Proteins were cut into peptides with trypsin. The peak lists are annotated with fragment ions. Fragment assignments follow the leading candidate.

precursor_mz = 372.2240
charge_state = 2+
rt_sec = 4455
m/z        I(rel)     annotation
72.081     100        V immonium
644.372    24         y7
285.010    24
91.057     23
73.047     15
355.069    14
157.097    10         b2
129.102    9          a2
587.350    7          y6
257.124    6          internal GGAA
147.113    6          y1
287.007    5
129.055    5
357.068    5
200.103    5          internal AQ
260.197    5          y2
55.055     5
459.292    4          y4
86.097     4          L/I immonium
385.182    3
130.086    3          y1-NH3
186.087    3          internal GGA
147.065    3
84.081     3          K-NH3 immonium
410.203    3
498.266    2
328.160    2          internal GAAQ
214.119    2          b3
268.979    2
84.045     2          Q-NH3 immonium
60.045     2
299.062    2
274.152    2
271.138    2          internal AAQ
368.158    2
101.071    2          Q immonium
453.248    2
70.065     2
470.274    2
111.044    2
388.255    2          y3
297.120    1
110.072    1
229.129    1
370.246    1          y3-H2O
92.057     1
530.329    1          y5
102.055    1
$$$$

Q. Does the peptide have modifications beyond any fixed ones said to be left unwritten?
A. None to report.

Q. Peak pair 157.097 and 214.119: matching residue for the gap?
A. The step is 57.022; glycine (G) has residue mass 57.021 and matches it.

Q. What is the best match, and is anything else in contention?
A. VGGAAQIK
Estimated confidence: 99%
Not ruled out: nothing close